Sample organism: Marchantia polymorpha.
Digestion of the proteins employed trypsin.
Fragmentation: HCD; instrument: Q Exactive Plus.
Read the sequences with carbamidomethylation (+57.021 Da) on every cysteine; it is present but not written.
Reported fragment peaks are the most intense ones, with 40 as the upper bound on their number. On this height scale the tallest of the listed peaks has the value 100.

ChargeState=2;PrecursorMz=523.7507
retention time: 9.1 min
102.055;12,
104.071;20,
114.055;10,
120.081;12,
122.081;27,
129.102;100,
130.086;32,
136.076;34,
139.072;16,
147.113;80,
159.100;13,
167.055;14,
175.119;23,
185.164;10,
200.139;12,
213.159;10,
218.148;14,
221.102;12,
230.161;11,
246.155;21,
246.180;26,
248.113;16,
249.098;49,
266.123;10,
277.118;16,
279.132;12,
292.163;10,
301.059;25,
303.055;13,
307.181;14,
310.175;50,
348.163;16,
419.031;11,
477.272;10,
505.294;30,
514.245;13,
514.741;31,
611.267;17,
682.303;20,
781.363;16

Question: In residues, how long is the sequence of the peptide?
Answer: 9 residues.

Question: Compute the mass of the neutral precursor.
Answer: 1045.487 Da [(m/z − 1.00728) × 2].

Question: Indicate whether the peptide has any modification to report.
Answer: Yes. To report: deamidation on N5.

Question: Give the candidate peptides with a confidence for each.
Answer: QHVAN(deam)DYAK
Assignment confidence: highly likely
Alternative assignments: none close

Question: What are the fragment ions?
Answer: y1-18 129.102 | y1-17 130.086 | imm. Y 136.076 | y1 147.113 | y2-18 200.139 | y2 218.148 | b2-18 248.113 | b2-17 249.098 | b2 266.123 | b3-17 348.163 | parent-18(2+) 514.741 | y5 611.267 | y6 682.303 | y7 781.363

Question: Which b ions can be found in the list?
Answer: b2.